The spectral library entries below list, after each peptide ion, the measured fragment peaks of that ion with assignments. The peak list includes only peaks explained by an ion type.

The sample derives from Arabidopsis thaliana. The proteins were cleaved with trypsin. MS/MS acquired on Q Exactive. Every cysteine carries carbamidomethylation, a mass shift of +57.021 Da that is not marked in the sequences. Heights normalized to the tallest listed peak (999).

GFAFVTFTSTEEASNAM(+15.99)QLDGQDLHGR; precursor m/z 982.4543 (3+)
120.082 / 725 = immonium F; 175.120 / 418 = y1; 177.103 / 330 = a2;
205.098 / 699 = b2; 232.142 / 442 = y2; 233.129 / 165 = y4-NH3²⁺;
276.135 / 999 = b3; 369.203 / 259 = y3; 389.185 / 165 = internal-M(+15.99)QL;
395.207 / 228 = a4; 423.204 / 219 = b4; 482.289 / 250 = y4;
597.310 / 185 = y5; 782.394 / 763 = y7; 897.429 / 421 = y8;
994.446 / 137 = y18²⁺; 1010.510 / 291 = y9; 1121.518 / 168 = y10-NH3;
1138.561 / 171 = y10; 1162.001 / 150 = y21²⁺; 1212.553 / 322 = y22²⁺;
1557.708 / 181 = y14; 1628.743 / 140 = y15
Estimated confidence: 99%

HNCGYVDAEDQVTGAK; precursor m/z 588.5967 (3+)
129.067 / 101 = internal-GA; 129.103 / 867 = y1-H2O; 130.087 / 474 = y1-NH3;
136.076 / 780 = immonium Y; 147.113 / 616 = y1; 159.077 / 278 = internal-TG;
173.093 / 132 = internal-AE-CO; 187.072 / 156 = internal-DA; 187.108 / 96 = internal-VD-CO;
201.087 / 88 = internal-AE; 201.124 / 97 = y2-NH3; 215.103 / 296 = internal-VD;
218.150 / 106 = y2; 252.111 / 243 = b2; 275.173 / 318 = y3;
376.222 / 560 = y4; 469.163 / 481 = b4; 475.295 / 247 = y5;
586.319 / 122 = y6-NH3; 603.356 / 208 = y6; 604.232 / 292 = a5;
615.199 / 96 = b5-NH3; 632.228 / 999 = b5; 718.377 / 618 = y7;
731.294 / 287 = b6; 846.327 / 526 = b7; 917.370 / 117 = b8;
918.471 / 153 = y9; 1033.489 / 281 = y10
Estimated confidence: 99%

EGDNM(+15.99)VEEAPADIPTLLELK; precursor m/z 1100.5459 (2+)
129.103 / 76 = y1-H2O; 147.114 / 73 = y1; 260.198 / 102 = y2;
262.087 / 84 = internal-NM(+15.99); 284.127 / 75 = internal-PAD; 294.183 / 46 = internal-IPT-H2O;
312.194 / 55 = internal-IPT; 371.231 / 86 = y3-H2O; 389.241 / 97 = y3;
397.211 / 57 = internal-PADI; 398.133 / 102 = b4-H2O; 399.116 / 76 = b4-NH3;
425.279 / 60 = internal-IPTL; 499.180 / 56 = b5-CH4SO; 502.327 / 141 = y4;
545.170 / 678 = b5-H2O; 546.161 / 293 = b5-NH3; 554.323 / 150 = internal-PTLLE;
563.177 / 117 = b5; 598.247 / 118 = b6-CH4SO; 615.412 / 67 = y5;
634.253 / 51 = a6; 644.237 / 120 = b6-H2O; 645.227 / 124 = b6-NH3;
662.249 / 94 = b6; 667.410 / 120 = internal-PTLLEL; 773.280 / 95 = b7-H2O;
774.273 / 61 = b7-NH3; 791.291 / 59 = b7; 813.514 / 846 = y7;
920.331 / 53 = b8; 926.600 / 261 = y8; 927.377 / 54 = b9-CH4SO;
973.365 / 50 = b9-H2O; 974.346 / 46 = b9-NH3; 991.370 / 88 = b9;
1041.630 / 69 = y9; 1209.717 / 999 = y11; 1280.756 / 323 = y12;
1391.789 / 49 = y13-H2O; 1409.802 / 159 = y13; 1520.848 / 66 = y14-H2O;
1538.843 / 224 = y14; 1637.917 / 100 = y15
Estimated confidence: 99%